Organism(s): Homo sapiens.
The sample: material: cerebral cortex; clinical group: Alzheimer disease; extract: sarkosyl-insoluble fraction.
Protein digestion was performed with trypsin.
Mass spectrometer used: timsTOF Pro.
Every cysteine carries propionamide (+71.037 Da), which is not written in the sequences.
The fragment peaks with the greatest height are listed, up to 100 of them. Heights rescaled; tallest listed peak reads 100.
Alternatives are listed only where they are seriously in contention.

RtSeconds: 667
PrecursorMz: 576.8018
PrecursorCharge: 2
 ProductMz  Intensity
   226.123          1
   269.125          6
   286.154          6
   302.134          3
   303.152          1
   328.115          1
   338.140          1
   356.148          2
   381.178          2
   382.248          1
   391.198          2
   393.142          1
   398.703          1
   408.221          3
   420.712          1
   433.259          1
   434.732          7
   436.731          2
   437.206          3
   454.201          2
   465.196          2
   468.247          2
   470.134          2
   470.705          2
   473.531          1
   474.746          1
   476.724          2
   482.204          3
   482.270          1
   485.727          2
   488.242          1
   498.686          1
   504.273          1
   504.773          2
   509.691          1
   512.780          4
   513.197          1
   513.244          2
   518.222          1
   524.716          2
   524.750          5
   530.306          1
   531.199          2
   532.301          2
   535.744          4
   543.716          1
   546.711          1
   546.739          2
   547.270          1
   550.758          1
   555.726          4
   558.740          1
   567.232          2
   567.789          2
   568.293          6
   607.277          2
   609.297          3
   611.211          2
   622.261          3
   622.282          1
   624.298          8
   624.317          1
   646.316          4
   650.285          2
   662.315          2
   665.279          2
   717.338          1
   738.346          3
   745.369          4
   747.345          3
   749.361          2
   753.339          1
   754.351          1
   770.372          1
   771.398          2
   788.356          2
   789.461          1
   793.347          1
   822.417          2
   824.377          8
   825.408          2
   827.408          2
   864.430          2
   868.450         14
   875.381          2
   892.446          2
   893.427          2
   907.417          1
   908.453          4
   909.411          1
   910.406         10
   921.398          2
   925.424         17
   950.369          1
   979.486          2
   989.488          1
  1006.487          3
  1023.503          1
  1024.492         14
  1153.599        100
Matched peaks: [(408.221, "y(3)"), (624.298, "y(5)"), (753.339, "y(6)"), (824.377, "y(7)"), (925.424, "y(8)"), (1024.492, "y(9)"), (745.369, "b(7)"), (892.446, "b(8)"), (1006.487, "b(9)"), (391.198, "y(3)-NH3"), (607.277, "y(5)-NH3"), (907.417, "y(8)-H2O"), (382.248, "b(4)-H2O"), (567.789, "precursor-H2O 2+"), (302.134, "int(TAE)")]
Assignment: KVTAETDFNK
Chance of being right: 99%
PTMs: none; Formula: C50H81N13O18; Calculated monoisotopic mass: 1151.5823 Da; Precursor error: +5.9 ppm; Share of listed intensity explained: 19%; Backbone bonds with an ion: 8 of 9; Taxon: Homo sapiens
Probably co-isolated: ERPPEEVAAR/2 at m/z 577.31, with b(5) 609.297, y(7) 771.398, y(8) 868.450, b(9) 979.486